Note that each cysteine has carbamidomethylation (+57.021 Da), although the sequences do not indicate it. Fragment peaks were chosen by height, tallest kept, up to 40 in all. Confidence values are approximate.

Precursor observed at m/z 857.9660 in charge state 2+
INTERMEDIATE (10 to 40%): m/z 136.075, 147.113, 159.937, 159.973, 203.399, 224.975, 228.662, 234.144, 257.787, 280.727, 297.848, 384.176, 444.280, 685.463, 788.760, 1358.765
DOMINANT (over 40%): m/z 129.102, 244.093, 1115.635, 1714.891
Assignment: GADLSGVTEEAPLKLSK
P(correct): 0.90
Close rivals: n/a
Precursor error: +1.5 ppm
Explained intensity: 48%
Backbone bonds with an ion: 6 of 16
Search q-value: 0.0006
Species: Homo sapiens
Precursor neutral mass: 1713.917 Da
Specificity: one end was not made by the enzyme
Stretches of unproven order: G1-D3, S5-V7, T8-A11, P12-L15
Annotation:
- 129.102: y(1)-H2O+
- 147.113: y(1)+
- 234.144: y(2)+
- 244.093: b(3)+
- 685.463: y(6)+
- 1115.635: y(10)+
- 1358.765: y(13)+

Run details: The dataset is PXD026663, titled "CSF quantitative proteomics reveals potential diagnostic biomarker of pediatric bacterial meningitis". The sample originates from Homo sapiens. The sample: material: cerebrospinal fluid. Protein digestion was performed with trypsin. Mass spectrometer: Q Exactive. Peaks come from MaxQuant's processed lists, in which most multiply charged fragments are given as 1+.